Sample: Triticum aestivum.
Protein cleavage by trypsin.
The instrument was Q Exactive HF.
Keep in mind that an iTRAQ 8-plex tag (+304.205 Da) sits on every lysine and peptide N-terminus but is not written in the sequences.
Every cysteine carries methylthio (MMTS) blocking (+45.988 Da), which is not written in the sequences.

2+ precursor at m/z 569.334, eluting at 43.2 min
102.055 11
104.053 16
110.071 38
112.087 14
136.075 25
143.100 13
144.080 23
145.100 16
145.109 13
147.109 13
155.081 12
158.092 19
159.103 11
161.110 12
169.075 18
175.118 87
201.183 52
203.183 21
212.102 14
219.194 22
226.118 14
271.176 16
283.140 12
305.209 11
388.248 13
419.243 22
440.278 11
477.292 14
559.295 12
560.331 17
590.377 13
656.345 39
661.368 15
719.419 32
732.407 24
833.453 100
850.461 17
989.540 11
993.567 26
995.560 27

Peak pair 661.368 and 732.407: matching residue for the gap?
A residue mass of 71.037, that of alanine (A), matches the observed gap of 71.039.

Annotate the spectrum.
175.12: y1
419.24: y3
661.37: y5
732.41: y6
477.29: b2
590.38: b3
719.42: b4
850.46: b5
158.09: y1-NH3
271.18: y2-NH3
560.33: prec-H2O^2+
102.06: immonium E
104.05: immonium M
112.09: immonium R-NH3

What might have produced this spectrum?
TALEMLR
Match confidence: very high, 99%

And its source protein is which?
EXS domain-containing protein (LOC123164701, A0A3B6TN00), residues 373 to 379; the same sequence is also encoded elsewhere (other genes: 14).

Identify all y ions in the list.
y1, y3, y5 and y6.

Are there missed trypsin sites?
None present.